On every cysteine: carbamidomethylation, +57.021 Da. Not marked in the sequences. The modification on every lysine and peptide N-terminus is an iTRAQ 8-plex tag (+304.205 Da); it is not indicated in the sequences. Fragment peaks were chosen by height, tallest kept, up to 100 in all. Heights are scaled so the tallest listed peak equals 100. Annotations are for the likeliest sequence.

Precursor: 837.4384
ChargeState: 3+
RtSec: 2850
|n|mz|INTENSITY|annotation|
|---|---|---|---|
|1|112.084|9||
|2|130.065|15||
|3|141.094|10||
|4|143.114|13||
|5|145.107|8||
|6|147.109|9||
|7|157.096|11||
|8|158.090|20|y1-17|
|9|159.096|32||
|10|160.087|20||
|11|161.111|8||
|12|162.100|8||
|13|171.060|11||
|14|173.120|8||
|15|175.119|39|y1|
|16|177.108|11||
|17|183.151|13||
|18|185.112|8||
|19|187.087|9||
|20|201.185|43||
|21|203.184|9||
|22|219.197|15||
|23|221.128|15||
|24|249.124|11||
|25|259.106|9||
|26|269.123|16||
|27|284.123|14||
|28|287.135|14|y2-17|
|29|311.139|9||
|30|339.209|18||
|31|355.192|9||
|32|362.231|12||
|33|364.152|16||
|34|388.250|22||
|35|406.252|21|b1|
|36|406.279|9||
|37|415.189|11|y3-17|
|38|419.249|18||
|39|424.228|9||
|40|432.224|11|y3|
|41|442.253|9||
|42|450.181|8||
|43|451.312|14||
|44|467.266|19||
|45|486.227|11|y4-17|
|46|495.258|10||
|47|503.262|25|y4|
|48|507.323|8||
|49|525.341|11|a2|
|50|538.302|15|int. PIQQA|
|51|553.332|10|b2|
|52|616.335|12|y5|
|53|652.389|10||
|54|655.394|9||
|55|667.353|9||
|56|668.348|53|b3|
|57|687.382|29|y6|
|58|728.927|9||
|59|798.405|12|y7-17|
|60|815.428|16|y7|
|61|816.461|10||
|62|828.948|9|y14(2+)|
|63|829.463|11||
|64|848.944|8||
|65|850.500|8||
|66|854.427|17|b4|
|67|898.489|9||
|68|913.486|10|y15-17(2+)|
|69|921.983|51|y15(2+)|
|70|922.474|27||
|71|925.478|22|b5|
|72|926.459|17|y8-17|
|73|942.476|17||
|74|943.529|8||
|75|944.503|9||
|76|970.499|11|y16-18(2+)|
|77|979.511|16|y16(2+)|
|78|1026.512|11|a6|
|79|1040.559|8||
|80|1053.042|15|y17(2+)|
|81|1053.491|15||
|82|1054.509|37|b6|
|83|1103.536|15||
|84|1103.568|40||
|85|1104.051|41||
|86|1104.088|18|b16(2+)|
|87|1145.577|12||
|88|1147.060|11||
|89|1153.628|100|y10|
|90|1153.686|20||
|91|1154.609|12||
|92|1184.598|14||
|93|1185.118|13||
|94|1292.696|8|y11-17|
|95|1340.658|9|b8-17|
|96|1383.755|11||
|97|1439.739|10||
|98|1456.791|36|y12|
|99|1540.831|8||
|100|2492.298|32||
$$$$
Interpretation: TFDWAEFRPIQQALAQER - firm, 99%
Modified residues: only the fixed ones | Theoretical neutral mass: 2509.3021 Da | Mass error: -3.5 ppm | Cleavages seen: 14 of 17 | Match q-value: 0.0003 | Measured neutral mass: 2509.293 Da

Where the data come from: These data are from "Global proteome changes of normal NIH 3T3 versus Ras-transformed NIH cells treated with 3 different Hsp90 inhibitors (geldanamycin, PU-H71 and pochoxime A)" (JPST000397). Source species: Mus musculus. Recorded for this sample: material: cultured fibroblast cells; time: 24 h treatment; medium: DMEM with 10% fetal bovine serum; mixed in run: normal NIH-3T3 and Ras-transformed NIH-3T3 cells treated with vehicle (DMSO), geldanamycin, PU-H71 or pochoxime A. Proteolysis was carried out with trypsin. Instrument used: TripleTOF 5600.